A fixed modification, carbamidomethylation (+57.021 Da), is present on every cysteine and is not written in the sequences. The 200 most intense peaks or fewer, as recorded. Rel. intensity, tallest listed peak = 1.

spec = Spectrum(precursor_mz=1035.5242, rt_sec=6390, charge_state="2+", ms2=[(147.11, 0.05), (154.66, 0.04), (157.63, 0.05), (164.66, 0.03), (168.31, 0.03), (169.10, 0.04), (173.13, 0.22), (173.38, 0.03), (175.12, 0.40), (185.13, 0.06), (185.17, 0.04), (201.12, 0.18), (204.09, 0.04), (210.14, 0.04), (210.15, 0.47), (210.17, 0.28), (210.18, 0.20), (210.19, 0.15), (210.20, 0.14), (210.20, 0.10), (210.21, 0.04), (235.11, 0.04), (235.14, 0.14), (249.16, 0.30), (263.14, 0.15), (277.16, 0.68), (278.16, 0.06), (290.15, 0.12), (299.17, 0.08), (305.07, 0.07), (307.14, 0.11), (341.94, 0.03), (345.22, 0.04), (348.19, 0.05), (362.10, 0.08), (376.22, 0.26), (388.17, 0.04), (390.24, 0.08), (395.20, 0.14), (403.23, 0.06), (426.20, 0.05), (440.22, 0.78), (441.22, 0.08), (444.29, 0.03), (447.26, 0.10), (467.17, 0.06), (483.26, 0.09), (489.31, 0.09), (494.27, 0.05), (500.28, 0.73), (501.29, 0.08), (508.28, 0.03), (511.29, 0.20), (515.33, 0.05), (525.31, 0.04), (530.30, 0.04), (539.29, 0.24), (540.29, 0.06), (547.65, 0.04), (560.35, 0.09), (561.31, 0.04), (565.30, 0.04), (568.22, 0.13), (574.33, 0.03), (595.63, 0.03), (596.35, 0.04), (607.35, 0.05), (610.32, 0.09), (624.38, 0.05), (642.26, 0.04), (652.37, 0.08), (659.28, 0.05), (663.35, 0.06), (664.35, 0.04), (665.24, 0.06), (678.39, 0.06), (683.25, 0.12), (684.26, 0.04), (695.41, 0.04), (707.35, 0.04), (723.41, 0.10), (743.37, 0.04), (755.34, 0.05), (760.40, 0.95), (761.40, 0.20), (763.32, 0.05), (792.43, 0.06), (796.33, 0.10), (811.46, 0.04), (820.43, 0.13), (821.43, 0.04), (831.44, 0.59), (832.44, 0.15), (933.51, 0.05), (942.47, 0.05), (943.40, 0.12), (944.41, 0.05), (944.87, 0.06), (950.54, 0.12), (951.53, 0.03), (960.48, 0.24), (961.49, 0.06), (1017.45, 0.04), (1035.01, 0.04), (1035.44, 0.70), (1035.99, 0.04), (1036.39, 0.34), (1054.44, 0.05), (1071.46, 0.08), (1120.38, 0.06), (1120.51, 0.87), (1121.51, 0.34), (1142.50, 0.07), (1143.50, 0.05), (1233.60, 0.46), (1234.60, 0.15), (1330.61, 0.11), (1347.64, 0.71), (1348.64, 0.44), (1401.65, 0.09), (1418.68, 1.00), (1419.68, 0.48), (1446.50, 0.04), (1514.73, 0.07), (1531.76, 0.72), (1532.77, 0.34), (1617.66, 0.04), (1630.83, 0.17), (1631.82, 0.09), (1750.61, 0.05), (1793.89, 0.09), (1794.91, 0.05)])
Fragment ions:
  175.12 y1
  290.15 y2
  403.23 y3
  500.28 y4
  663.35 y5
  760.40 y6
  831.44 y7
  960.48 y8
  1120.51 y9
  1233.60 y10
  1347.64 y11
  1418.68 y12
  1531.76 y13
  1630.83 y14
  1793.89 y15
  277.16 b2
  440.22 b3
  539.29 b4
  652.37 b5
  723.41 b6
  950.54 b8
  483.26 y4-NH3
  743.37 y6-NH3
  942.47 y8-H2O
  1330.61 y11-NH3
  1401.65 y12-NH3
  1514.73 y13-NH3
  820.43 b7-NH3
  933.51 b8-NH3
  249.16 a2
  511.29 a4
  695.41 a6
  169.10 int(AP)
  185.13 int(LA)
  235.14 int(YV-CO)
  263.14 int(YV)
  299.17 int(LAN)
  376.22 int(LYV)
  388.17 int(NLC)
  447.26 int(YVLA)
  489.31 int(LYVL)
  278.16 b2 iso1
  441.22 b3 iso1
  501.29 y4 iso1
  540.29 b4 iso1
  664.35 y5 iso1
  761.40 y6 iso1
  821.43 b7-NH3 iso1
  832.44 y7 iso1
  951.53 b8 iso1
  961.49 y8 iso1
  1121.51 y9 iso1
  1234.60 y10 iso1
  1348.64 y11 iso1
  1419.68 y12 iso1
  1532.77 y13 iso1
Sequence: YLYVLANLCEAPYPIDR
Conf.: high
PTMs: only the fixed ones
Molecular formula: C96H144N22O27S
Monoisotopic mass: 2069.0292 Da
Precursor mass error: +2.2 ppm
Intensity explained: 68%
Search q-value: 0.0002
From protein: Legumain (Lgmn, O89017)
Position in protein: 406-422
Observed mass: 2069.034 Da

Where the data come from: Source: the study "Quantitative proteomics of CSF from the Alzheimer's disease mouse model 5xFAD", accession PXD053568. Sample: Mus musculus. Recorded for this sample: material: cerebrospinal fluid. The enzyme used for digestion was trypsin. Instrument = Q Exactive HF; fragmentation = HCD.